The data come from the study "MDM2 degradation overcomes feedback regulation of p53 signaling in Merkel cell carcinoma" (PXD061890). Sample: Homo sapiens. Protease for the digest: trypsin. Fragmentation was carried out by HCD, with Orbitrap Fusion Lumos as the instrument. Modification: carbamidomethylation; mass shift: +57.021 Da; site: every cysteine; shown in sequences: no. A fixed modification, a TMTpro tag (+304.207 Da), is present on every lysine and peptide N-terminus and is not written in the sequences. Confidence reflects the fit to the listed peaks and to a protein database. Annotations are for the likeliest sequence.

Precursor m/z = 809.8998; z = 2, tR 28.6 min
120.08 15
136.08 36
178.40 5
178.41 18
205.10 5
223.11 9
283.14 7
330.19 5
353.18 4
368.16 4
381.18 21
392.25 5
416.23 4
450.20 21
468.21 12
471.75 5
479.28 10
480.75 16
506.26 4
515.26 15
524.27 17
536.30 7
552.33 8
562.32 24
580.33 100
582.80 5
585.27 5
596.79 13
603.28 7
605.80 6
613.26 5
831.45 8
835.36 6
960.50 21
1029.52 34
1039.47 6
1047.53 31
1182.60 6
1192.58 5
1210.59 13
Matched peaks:
120.08,imm F
136.08,imm Y
205.10,int(FG)
353.18,int(TPPG)
368.16,int(YFG)
381.18,int(PPGE)
392.25,b1
468.21,int(PPGES)
479.28,b2
552.33,a3
562.32,b3-H2O
580.33,b3
831.45,b6
960.50,b7
1029.52,b8-H2O
1039.47,y10
1047.53,b8
1182.60,a9
1192.58,b9-H2O
1210.59,b9
Best hit: SSTPPGESYFGVS - 99%
Monoisotopic mass: 1617.7847 Da
Precursor mass error: +0.2 ppm
Intensity explained: 68%
Cleavages seen: 7 of 12
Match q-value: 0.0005
Organism: Homo sapiens
Measured neutral mass: 1617.785 Da